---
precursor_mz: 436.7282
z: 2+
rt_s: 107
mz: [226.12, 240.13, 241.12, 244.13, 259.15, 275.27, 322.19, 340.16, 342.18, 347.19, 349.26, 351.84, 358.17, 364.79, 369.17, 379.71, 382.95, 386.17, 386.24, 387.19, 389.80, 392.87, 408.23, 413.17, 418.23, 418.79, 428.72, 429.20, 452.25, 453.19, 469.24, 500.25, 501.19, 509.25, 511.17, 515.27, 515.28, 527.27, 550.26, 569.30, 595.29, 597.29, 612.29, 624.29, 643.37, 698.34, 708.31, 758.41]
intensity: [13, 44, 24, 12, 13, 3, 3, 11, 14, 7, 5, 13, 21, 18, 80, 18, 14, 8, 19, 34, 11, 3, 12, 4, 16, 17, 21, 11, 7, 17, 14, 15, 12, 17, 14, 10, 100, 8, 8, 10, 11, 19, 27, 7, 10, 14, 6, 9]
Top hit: GGDKPAAEK (99%)
PTMs: none; Intensity explained: 33%; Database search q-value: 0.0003; Source protein: Carboxypeptidase S1 (CCNA_03531, A0A0H3CDB9); Position in protein: 34-42; Organism: Caulobacter vibrioides; Precursor neutral mass: 871.442 Da; Order not fixed by the main ion series: E8-K9
Annotated peaks:
y3	347.19
y4	418.23
y5	515.28
y6	643.37
y6 2+	322.19
y7	758.41
y7 2+	379.71
b4	358.17
b7	597.29
b4-H2O	340.16
a7	569.30
int(PAA)	240.13

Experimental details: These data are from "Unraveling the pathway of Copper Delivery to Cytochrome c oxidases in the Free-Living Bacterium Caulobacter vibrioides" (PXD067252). Sample organism: Caulobacter vibrioides NA1000. The protease here was trypsin. Data acquired on timsTOF Pro.